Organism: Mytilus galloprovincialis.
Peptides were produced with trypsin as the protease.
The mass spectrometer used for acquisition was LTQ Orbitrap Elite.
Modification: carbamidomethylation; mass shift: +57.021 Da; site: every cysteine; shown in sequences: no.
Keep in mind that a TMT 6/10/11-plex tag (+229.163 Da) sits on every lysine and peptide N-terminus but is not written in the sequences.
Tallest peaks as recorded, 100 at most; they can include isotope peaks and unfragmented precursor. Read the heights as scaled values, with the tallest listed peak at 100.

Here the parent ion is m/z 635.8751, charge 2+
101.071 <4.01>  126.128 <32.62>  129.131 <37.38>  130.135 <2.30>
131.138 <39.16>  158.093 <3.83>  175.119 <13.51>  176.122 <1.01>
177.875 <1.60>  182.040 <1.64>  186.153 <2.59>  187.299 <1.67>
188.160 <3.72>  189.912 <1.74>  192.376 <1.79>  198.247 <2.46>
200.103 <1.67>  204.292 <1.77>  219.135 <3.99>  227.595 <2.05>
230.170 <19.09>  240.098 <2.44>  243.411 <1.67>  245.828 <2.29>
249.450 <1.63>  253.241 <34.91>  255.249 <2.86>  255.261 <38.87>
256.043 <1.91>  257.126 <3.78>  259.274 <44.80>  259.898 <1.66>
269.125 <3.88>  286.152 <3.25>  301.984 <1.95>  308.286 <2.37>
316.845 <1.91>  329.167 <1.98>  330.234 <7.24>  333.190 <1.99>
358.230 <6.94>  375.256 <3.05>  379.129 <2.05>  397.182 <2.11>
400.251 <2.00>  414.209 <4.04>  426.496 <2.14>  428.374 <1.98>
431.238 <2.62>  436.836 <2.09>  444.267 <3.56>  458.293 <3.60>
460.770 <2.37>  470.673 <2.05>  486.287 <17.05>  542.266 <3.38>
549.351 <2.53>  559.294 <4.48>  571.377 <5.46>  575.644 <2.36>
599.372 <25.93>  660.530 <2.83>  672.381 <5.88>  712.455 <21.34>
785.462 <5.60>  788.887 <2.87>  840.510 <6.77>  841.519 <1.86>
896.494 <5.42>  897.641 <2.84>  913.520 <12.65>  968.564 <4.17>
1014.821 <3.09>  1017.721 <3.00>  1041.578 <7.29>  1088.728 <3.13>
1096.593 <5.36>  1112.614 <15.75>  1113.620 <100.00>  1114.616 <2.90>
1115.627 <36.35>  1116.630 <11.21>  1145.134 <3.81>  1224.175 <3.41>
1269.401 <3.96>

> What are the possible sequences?
#1 QQLLQQQR | 0.99

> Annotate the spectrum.
y1 +R = 175.119, y3 +QQ = 431.238, y4 +Q = 559.294, y5 +L = 672.381, y6 +L = 785.462, y7 +Q = 913.520, b1 +Q = 358.230, b2 +Q = 486.287, b3 +L = 599.372, b4 +L = 712.455, b5 +Q = 840.510, b6 +Q = 968.564, y1-NH3 = 158.093, y2-NH3 = 286.152, y3-NH3 = 414.209, y4-NH3 = 542.266, y7-NH3 = 896.494, a1 = 330.234, a2 = 458.293, a3 = 571.377, immonium Q = 101.071, intact tag = 230.170, tag reporter = 126.128, tag reporter = 129.131, tag reporter = 130.135, tag reporter = 131.138, y1 isotope = 176.122, b5 isotope = 841.519

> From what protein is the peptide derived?
Uncharacterized protein (MGAL_10B050899, A0A8B6CRE2), residues 104 to 111; it is shared, with other genes numbering 1.

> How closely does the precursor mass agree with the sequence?
Referenced to the computed m/z of 635.8751, the error is 0.0 ppm.